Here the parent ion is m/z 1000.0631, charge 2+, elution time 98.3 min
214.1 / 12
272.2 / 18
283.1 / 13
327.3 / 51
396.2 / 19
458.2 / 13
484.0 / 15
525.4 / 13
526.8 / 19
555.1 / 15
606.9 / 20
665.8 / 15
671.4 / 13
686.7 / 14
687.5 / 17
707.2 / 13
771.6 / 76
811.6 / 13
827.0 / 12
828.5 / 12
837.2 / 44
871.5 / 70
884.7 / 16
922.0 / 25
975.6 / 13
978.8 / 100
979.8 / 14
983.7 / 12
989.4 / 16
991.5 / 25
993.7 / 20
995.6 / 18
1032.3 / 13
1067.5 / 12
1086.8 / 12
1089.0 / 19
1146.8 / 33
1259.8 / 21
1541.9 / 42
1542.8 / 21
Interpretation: [Carbamyl]-IGIMPANIFKPGSVGIVSR, 90%
Calculated monoisotopic mass: 1998.1085 Da; Mass error: +1.6 ppm; Precursor neutral mass: 1998.112 Da; Residues whose order the peaks leave open: P5-A6, F9-K10, P11-R19
Annotation: y9 at 871.5, y11 at 1146.8, y12 at 1259.8, y13++ at 687.5, y15 at 1541.9, y15++ at 771.6, y16++ at 837.2, y18++ at 922.0, b2 at 214.1, b3 at 327.3, b4 at 458.2, y17-H2O++ at 884.7, y15 iso1 at 1542.8

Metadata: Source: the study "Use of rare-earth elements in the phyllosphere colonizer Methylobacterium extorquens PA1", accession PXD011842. The analysed material came from Methylorubrum extorquens PA1. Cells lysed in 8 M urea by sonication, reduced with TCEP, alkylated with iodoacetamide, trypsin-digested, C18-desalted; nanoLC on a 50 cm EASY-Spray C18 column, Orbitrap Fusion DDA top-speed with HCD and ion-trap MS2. Recorded for this sample: strain: PA1; material: bacterial cells. Digestion of the proteins employed trypsin. The peptide ions were fragmented by HCD; the mass spectrometer was Orbitrap Fusion. Fragments were measured at unit resolution, so match them within 0.5 m/z.